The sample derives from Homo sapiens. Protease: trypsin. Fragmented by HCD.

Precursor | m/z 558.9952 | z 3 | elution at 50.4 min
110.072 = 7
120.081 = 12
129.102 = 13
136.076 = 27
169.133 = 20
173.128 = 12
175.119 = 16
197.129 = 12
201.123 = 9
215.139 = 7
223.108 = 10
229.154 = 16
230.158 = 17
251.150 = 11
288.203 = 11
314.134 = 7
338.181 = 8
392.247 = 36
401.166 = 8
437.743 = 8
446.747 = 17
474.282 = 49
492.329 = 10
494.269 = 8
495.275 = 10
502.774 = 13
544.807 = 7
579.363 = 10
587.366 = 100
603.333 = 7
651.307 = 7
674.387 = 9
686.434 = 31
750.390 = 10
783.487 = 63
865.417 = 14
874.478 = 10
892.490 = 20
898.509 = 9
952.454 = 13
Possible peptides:
  LKHLSPTDPVLWLR | high, 98%
Mods: none | Elemental formula: C79H127N21O19 | Monoisotopic mass: 1673.9617 Da | Matched intensity: 73% | Bond coverage: 9 of 13 | Order taken from the database: L1-L4, P6-T7
Annotated peaks:
- 587.37: y4+
- 783.49: y6+
- 474.28: y3+
- 392.25: y6++
- 686.43: y5+
- 169.13: internal-PV-CO
- 892.49: b8+
- 446.75: b8++
- 175.12: y1+
- 173.13: internal-LS-CO
- 197.13: internal-PV
- 288.20: y2+
- 251.15: internal-HL
- 495.28: b9++
- 579.36: b5+
- 874.48: b8-H2O+
- 492.33: b4+
- 201.12: internal-LS
- 898.51: y7+
- 437.74: b8-H2O++
- 338.18: internal-HLS
- 401.17: internal-SPTD
- 110.07: imm H
- 314.13: internal-PTD
- 544.81: b10++